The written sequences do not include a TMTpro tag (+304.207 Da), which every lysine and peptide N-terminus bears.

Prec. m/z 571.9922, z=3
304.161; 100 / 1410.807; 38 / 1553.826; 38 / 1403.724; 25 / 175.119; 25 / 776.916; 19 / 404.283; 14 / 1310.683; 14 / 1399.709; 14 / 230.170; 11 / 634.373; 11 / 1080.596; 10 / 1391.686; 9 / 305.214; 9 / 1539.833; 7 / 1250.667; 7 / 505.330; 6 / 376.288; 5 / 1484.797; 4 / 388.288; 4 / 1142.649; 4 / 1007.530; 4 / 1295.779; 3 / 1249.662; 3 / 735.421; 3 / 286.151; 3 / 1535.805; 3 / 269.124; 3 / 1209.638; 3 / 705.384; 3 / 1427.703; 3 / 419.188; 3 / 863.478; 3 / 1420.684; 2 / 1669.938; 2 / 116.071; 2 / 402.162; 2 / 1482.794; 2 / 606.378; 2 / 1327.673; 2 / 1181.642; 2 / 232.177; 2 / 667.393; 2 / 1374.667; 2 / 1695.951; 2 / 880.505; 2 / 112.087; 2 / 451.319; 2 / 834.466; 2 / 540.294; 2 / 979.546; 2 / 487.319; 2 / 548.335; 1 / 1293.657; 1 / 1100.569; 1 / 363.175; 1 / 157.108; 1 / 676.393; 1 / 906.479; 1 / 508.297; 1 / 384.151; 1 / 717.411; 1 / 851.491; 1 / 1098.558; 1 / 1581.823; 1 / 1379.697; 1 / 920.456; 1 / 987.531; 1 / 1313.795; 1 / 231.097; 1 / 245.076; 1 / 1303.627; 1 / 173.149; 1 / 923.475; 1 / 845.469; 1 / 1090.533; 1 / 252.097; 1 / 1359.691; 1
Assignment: VTETQKN[Deamidated]ER (prob. 0.99)
Calculated mass: 1712.9554 Da | Precursor error: -0.4 ppm | Matched intensity: 57% | Cleavages seen: 8 of 8 | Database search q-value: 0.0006 | Protein: Radixin (Rdx, P26043) | Location: 515-523 | Residues whose order the peaks leave open: none
Interpreted peaks: 112.087 is R-NH3 immonium; 157.108 is y1-H2O+; 175.119 is y1+; 231.097 is int. TE; 245.076 is int. N[Deamidated]E; 286.151 is y2-H2O+; 304.161 is y2+; 305.214 is whole tag; 376.288 is a1+; 402.162 is y3-NH3+; 404.283 is b1+; 419.188 is y3+; 487.319 is b2-H2O+; 505.330 is b2+; 548.335 is int. KN[Deamidated]; 606.378 is a3+; 634.373 is b3+; 676.393 is int. QKN[Deamidated]; 717.411 is b4-H2O+; 735.421 is b4+; 834.466 is y4-NH3+; 845.469 is b5-H2O+; 851.491 is y4+; 863.478 is b5+; 979.546 is y5+; 1080.596 is y6+; 1209.638 is y7+; 1293.657 is y8-NH3+; 1295.779 is b6+; 1310.683 is y8+; 1410.807 is b7+

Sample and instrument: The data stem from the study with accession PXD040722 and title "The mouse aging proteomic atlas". The sample analysed here came from Mus musculus. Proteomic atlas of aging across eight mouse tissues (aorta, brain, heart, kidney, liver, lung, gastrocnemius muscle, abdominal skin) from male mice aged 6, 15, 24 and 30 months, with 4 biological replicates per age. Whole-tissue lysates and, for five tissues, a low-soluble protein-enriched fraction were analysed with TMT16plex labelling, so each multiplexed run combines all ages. Experimental condition: strain: C57BL/6J; genotype: wild type; mixed in run: ages 6, 15, 24 and 30 months. The proteins had been digested by trypsin. Acquisition instrument: Orbitrap Fusion Lumos.